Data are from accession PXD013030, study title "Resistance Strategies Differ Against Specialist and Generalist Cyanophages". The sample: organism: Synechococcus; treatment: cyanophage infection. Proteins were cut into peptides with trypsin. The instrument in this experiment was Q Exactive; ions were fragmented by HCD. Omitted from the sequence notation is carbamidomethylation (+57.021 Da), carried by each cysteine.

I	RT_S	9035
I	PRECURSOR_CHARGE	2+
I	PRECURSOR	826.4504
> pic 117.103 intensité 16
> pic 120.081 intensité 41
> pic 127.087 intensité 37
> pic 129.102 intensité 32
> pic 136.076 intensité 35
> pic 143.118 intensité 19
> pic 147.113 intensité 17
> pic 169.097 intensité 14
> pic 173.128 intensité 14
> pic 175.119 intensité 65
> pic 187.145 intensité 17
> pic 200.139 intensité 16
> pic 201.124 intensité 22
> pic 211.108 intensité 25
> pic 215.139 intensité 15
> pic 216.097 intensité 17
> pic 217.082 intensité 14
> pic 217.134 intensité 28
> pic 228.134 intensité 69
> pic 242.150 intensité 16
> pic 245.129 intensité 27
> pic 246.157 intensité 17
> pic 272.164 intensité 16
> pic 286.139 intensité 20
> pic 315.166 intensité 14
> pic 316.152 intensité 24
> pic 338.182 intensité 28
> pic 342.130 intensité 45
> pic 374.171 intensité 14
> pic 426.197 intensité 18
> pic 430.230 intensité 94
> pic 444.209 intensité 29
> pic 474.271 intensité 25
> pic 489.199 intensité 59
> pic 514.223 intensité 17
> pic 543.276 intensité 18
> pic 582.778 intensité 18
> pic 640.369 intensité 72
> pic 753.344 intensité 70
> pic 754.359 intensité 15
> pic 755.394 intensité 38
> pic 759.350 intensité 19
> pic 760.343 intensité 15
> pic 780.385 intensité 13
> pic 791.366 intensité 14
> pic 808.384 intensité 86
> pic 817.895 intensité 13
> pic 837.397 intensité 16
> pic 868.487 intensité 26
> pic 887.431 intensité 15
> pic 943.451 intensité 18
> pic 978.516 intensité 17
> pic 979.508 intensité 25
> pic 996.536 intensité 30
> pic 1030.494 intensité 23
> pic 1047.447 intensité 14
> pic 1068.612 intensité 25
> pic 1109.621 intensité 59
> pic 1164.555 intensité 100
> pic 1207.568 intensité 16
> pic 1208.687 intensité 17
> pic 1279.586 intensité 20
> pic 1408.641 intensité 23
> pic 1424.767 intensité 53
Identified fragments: 147.113 -> y1 +K, 430.230 -> y4 +PAD, 640.369 -> y6 +PL, 755.394 -> y7 +D, 996.536 -> y9 +QI, 1109.621 -> y10 +I, 1208.687 -> y11 +V, 1424.767 -> y13 +SE, 228.134 -> b2 +VQ, 315.166 -> b3 +S, 444.209 -> b4 +E, 543.276 -> b5 +V, 129.102 -> y1-H2O, 316.152 -> y3-NH3, 979.508 -> y9-NH3, 211.108 -> b2-NH3, 426.197 -> b4-H2O, 200.139 -> a2
Assignment: VQSEVIQIDPLPADK, probability 0.99
PTMs: none; Bonds covered: 9 of 14; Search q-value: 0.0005; Residues the ladder does not order: V1-Q2, Q7-I8, P10-L11, P12-D14